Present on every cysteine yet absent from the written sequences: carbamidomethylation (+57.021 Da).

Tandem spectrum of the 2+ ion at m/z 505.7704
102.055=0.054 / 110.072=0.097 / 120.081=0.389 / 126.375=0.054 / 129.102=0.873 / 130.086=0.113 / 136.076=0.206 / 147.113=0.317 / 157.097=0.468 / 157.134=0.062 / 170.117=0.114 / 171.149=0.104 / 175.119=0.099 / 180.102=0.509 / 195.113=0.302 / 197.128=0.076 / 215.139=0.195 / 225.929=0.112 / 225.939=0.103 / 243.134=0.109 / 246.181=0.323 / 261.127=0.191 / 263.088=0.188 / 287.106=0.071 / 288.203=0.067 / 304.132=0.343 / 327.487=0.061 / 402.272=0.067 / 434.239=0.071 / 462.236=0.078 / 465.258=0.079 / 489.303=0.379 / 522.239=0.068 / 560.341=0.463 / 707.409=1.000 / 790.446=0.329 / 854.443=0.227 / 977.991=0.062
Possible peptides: {"[Carbamyl]-LM[Oxidation]FASGVVK": "85%"}
Mods: carbamylation on the N-terminus and oxidation on M2; Molecular formula: C45H75N11O13S; Error: -0.4 ppm; Explained intensity: 64%; Backbone bonds with an ion: 7 of 8; Protein's organism: Mus musculus
Peak assignments:
707.409  y7
129.102  a1
157.097  b1
560.341  y6
120.081  Imm-F
489.303  y5
304.132  b2
790.446  y8-CH4SO
246.181  y2
147.113  y1
854.443  y8
130.086  y1-NH3
522.239  b4
402.272  y4

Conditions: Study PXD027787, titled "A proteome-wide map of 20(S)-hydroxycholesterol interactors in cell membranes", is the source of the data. The sample is from Mus musculus. The proteins underwent trypsin digestion. How were the ions fragmented? By HCD.